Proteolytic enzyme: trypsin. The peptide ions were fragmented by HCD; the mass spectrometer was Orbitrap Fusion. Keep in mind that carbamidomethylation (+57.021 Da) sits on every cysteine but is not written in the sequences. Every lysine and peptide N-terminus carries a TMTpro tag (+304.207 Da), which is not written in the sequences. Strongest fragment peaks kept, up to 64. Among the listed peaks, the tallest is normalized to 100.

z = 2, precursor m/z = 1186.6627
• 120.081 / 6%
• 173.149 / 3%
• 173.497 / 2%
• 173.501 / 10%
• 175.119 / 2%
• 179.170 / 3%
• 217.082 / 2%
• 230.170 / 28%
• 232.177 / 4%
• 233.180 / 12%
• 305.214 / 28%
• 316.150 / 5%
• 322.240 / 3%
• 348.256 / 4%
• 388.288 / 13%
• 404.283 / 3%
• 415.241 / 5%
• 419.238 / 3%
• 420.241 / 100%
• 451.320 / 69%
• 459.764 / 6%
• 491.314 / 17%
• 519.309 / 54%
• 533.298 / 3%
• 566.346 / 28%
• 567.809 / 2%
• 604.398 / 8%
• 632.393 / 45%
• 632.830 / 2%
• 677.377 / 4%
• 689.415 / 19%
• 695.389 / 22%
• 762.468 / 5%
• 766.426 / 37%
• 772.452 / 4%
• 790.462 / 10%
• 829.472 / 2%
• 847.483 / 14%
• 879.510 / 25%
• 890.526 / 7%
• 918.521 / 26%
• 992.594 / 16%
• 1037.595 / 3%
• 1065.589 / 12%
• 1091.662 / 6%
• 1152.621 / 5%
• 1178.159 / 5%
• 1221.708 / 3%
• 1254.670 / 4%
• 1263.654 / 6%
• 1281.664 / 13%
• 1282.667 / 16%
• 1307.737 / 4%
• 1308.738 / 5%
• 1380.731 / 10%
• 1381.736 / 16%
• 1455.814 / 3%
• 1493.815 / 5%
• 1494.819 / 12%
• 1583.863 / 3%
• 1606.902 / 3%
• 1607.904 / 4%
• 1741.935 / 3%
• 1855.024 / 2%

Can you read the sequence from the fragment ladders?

The 2+ precursor ion, m/z 1186.6627, has neutral mass 2371.311 Da.

y series, C-terminal residue first, counted from water plus a proton (19.018):
y1 451.320: +432.302 = K(+304.21)
y2 566.346: +115.026 = D
y3 695.389: +129.043 = E
y4 766.426: +71.037 = A
y5 879.510: +113.084 = L/I
y6 992.594: +113.084 = L/I
y7 1091.662: +99.068 = V
y9 1307.737: +216.075 = perhaps D + T, or E + S (order unknown)
The gap from the last y ion to the whole peptide (MH+) is 1064.58, which corresponds to an open gap

Beginning at a proton (1.007), read the b ions from the N-terminus:
b1 420.241: +419.234 = D with the terminal +304.21
b2 519.309: +99.068 = V
b3 632.393: +113.084 = L/I
b4 689.415: +57.022 = G
b5 790.462: +101.047 = T
b6 847.483: +57.021 = G
b7 918.521: +71.038 = A
b8 1065.589: +147.068 = F
b9 1152.621: +87.032 = S
b10 1281.664: +129.043 = E
b11 1380.731: +99.067 = V
b12 1493.815: +113.084 = L/I
b13 1606.902: +113.087 = L/I

The matching sequence is DVLGTGAFSEVILAEDK, which has a calculated mass of 2371.313 Da. These steps cannot tell L from I.

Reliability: very high, 99%
What each peak is:
120.081	imm F
217.082	internal-SE
305.214	whole tag
316.150	internal-SEV
420.241	b1
451.320	y1
491.314	a2
519.309	b2
566.346	y2
604.398	a3
632.393	b3
677.377	y3-18
689.415	b4
695.389	y3
762.468	a5
766.426	y4
772.452	b5-18
790.462	b5
829.472	b6-18
847.483	b6
879.510	y5
890.526	a7
918.521	b7
992.594	y6
1037.595	a8
1065.589	b8
1091.662	y7
1152.621	b9
1178.159	prec-17^2+
1263.654	b10-18
1281.664	b10
1282.667	b10 13C
1307.737	y9
1308.738	y9 13C
1380.731	b11
1381.736	b11 13C
1493.815	b12
1606.902	b13
1607.904	b13 13C